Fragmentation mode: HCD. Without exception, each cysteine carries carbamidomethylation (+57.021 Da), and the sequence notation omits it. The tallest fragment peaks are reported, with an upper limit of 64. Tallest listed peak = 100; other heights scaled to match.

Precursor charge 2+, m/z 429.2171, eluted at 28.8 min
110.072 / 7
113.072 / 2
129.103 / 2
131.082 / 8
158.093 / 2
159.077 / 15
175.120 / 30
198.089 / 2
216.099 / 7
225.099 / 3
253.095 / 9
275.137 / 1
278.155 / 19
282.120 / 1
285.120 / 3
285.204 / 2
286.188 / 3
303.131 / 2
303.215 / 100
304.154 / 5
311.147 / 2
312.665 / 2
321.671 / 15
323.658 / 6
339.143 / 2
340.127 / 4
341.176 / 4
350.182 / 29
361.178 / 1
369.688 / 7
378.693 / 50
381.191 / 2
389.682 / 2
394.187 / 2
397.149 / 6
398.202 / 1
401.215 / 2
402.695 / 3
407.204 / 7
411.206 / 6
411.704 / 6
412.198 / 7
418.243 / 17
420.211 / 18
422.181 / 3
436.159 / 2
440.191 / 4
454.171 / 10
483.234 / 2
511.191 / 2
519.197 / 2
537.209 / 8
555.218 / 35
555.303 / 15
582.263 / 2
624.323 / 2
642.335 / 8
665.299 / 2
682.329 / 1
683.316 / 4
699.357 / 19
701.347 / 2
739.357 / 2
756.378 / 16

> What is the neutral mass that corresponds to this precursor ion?
856.420 Da, the result of (m/z minus 1.00728) times 2.

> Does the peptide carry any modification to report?
No, none.

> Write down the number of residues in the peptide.
Residues: 8.

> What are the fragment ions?
175.120: y1; 303.215: y2; 418.243: y3; 555.303: y4; 278.155: y4++; 642.335: y5; 321.671: y5++; 699.357: y6; 350.182: y6++; 756.378: y7; 378.693: y7++; 159.077: b2; 216.099: b3; 303.131: b4; 440.191: b5; 555.218: b6; 683.316: b7; 158.093: y1-NH3; 285.204: y2-H2O; 286.188: y2-NH3; 401.215: y3-NH3; 624.323: y5-H2O; 312.665: y5-H2O++; 682.329: y6-NH3; 341.176: y6-H2O++; 739.357: y7-NH3; 369.688: y7-H2O++; 198.089: b3-H2O; 285.120: b4-H2O; 422.181: b5-H2O; 537.209: b6-H2O; 665.299: b7-H2O; 131.082: a2; 275.137: a4; 412.198: a5; 420.211: p-H2O++; 225.099: internal SH; 253.095: internal HD; 282.120: internal GSH; 339.143: internal GGSH; 340.127: internal SHD; 381.191: internal HDK; 397.149: internal GSHD; 110.072: Imm-H

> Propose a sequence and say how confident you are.
TGGSHDKR
Est. probability: 0.99